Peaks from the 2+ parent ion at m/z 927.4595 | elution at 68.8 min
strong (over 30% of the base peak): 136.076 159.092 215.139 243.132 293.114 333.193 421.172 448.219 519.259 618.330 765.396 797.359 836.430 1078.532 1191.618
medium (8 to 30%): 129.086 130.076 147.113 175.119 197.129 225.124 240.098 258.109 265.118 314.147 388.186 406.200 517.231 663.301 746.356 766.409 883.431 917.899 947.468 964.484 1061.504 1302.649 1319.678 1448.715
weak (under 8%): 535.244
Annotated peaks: y1 +K = 147.11; y2 +W = 333.19; y3 +D = 448.22; y4 +A = 519.26; y5 +V = 618.33; y6 +F = 765.40; y7 +A = 836.43; y8 +Q = 964.48; y9 +N = 1078.53; y10 +I = 1191.62; y11 +Q = 1319.68; y12 +E = 1448.72; b2 +EL = 243.13; b3 +Y = 406.20; b4 +E = 535.24; b5 +Q = 663.30; y8-NH3 = 947.47; y9-NH3 = 1061.50; y11-NH3 = 1302.65; b2-H2O = 225.12; b3-H2O = 388.19; b4-H2O = 517.23; a2 = 215.14; internal-EQ-H2O = 240.10; internal-EQ = 258.11; internal-YE-CO = 265.12; internal-YE = 293.11; internal-NQA = 314.15; internal-YEQ = 421.17; Imm-Y = 136.08; Imm-W = 159.09
Rank 1: ELYEQINQAFVADWK
Confidence in the match: very strong, 99%
Also possible: n/a
Theoretical neutral mass: 1852.8996 Da; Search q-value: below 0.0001; Species: Brucella abortus

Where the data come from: The sample comes from Brucella abortus. The protease here was trypsin. Instrument used: Q Exactive.